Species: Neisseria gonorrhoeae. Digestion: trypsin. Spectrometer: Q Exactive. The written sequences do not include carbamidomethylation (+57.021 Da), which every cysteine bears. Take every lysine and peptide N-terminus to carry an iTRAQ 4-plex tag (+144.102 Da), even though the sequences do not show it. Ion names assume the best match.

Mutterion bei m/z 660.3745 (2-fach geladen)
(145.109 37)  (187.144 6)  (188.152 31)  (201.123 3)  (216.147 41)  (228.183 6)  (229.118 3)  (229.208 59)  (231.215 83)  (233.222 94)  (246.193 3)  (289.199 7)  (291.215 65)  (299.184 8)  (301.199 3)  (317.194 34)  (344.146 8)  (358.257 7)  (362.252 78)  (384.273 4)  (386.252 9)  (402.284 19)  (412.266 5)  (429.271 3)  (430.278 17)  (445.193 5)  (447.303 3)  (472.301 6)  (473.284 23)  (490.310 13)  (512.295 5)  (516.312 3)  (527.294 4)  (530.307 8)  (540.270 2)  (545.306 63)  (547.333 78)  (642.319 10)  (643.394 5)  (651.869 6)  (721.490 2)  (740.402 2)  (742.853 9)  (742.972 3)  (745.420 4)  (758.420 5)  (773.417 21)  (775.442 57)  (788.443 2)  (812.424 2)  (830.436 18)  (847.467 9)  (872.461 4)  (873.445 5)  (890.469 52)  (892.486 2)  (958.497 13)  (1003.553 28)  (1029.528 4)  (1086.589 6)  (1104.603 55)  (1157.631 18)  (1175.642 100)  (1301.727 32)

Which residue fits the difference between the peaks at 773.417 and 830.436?
gap=57.019; residue=glycine (G); residue mass=57.021

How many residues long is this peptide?
10 amino acid residues.

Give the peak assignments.
tag ion (145.109), a(1) (188.152), int(LD-CO) (201.123), b(1) (216.147), int(LD) (229.118), a(2) (289.199), y(1) (291.215), b(2)-H2O (299.184), b(2) (317.194), int(LDD) (344.146), y(2) (362.252), a(3) (402.284), b(3)-H2O (412.266), b(3) (430.278), int(TLDD) (445.193), y(3)-H2O (472.301), y(3)-NH3 (473.284), y(3) (490.310), b(4)-H2O (527.294), y(4)-NH3 (530.307), b(4) (545.306), y(4) (547.333), b(5)-H2O (642.319), y(5)-NH3 (643.394), a(6) (745.420), y(6)-NH3 (758.420), b(6) (773.417), y(6) (775.442), b(7)-H2O (812.424), b(7) (830.436), y(7)-H2O (872.461), y(7)-NH3 (873.445), y(7) (890.469), b(8) (958.497), y(8) (1003.553), b(9) (1029.528), y(9)-H2O (1086.589), y(9) (1104.603)

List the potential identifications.
ATLDDLGQAK, 99%

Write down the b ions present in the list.
b1, b2, b3, b4, b6, b7, b8 and b9.

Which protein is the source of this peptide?
Chaperonin GroEL (groEL, P29842), residues 312 to 321; number of other genes with the same peptide: 2.

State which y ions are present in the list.
y1, y2, y3, y4, y6, y7, y8 and y9.